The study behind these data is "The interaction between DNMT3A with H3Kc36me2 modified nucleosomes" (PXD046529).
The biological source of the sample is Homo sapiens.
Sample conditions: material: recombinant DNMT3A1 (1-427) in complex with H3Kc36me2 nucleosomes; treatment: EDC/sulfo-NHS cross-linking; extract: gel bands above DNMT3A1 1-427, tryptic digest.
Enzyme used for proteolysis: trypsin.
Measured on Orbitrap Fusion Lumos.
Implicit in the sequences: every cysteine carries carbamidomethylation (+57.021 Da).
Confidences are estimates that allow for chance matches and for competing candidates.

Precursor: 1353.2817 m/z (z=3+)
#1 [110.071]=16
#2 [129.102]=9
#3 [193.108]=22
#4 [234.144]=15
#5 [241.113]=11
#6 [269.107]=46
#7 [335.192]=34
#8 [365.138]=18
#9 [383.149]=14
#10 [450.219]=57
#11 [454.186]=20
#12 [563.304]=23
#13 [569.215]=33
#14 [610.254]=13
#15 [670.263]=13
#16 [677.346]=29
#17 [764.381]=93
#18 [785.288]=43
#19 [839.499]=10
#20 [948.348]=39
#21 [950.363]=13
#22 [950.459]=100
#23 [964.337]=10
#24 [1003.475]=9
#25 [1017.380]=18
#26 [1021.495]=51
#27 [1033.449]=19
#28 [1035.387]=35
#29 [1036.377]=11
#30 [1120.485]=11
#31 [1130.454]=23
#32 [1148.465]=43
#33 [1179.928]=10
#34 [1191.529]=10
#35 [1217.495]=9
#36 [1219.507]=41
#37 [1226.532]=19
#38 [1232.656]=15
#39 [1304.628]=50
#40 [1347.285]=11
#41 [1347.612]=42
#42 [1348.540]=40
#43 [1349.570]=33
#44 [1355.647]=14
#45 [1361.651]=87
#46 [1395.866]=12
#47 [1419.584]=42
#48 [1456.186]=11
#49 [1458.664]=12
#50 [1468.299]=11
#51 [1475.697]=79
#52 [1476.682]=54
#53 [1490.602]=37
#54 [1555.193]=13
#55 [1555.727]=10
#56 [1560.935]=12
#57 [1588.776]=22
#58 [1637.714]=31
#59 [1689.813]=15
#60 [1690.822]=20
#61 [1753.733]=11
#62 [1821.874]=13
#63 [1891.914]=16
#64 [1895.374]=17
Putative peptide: HMNADTDYSIAEAAFNKGETAMTINGPWAWSNIDTSK, probability 99%
PTMs: none
Elemental formula: C176H261N47O60S2
Monoisotopic mass: 4056.8258 Da
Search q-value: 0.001
Organism: Escherichia coli
Measured neutral mass: 4056.823 Da
Order not shown by the fragments: H1-M2, F15-E19, A21-M22, P27-W28, S36-K37
Assignments: {"110.071": "H immonium", "129.102": "y1-H2O", "234.144": "y2", "241.113": "a2", "269.107": "b2", "335.192": "y3", "365.138": "b3-H2O", "383.149": "b3", "450.219": "y4", "454.186": "b4", "563.304": "y5", "569.215": "b5", "610.254": "b11²⁺", "670.263": "b6", "677.346": "y6", "764.381": "y7", "785.288": "b7", "948.348": "b8", "950.459": "y8", "1003.475": "y9-H2O", "1017.380": "b9-H2O", "1021.495": "y9", "1033.449": "b19²⁺", "1035.387": "b9", "1130.454": "b10-H2O", "1148.465": "b10", "1219.507": "b11", "1226.532": "b23-H2O²⁺", "1304.628": "y11", "1347.285": "prec-H2O³⁺", "1347.612": "prec-NH3³⁺", "1348.540": "b12", "1355.647": "y25²⁺", "1361.651": "y12", "1419.584": "b13", "1458.664": "y13-NH3", "1475.697": "y13", "1490.602": "b14", "1555.727": "y29²⁺", "1588.776": "y14", "1689.813": "y15", "1690.822": "y15 isotope", "1891.914": "y17", "1895.374": "y35²⁺"}